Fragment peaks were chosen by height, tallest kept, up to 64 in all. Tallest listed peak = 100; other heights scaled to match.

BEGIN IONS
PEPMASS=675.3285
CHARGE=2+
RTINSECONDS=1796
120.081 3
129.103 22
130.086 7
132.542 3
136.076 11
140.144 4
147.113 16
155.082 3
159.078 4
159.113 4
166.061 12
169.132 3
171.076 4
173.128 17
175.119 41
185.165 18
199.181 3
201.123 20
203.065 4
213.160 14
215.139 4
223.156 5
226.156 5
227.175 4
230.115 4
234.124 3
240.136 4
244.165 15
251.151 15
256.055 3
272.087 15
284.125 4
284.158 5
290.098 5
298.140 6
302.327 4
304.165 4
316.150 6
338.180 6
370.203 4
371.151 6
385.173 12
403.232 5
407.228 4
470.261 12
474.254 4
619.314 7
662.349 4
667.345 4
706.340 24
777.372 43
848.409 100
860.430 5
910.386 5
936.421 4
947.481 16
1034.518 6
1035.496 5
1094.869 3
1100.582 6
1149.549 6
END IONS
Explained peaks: internal AS at 159.078, a(2) at 173.128, y(1) at 175.119, b(2) at 201.123, internal SD at 203.065, internal AAS at 230.115, internal SDS-H2O at 272.087, internal SDS at 290.098, b(3)-H2O at 298.140, y(2) at 304.165, b(3) at 316.150, b(4)-H2O at 385.173, y(3) at 403.232, y(5) at 619.314, y(6) at 706.340, y(7) at 777.372, y(8) at 848.409, y(9) at 947.481, y(10) at 1034.518, y(11) at 1149.549
Possible peptides:
#1 LSDSVAASSEVER, confident
Mods: none
Calculated monoisotopic mass: 1348.6470 Da
Precursor mass error: -3.4 ppm
Share of listed intensity explained: 56%
Protein match: Thyroid hormone receptor interactor 11 (Trip11, B2RY51)
Protein positions: 1370-1382
Organism: Mus musculus
Observed mass: 1348.642 Da

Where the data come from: The origin of the sample is Mus musculus. The sample: material: prostate; treatment: untreated; time: 8 weeks. The proteins were cleaved with trypsin. For these measurements the instrument was Q Exactive and fragmentation was done by HCD.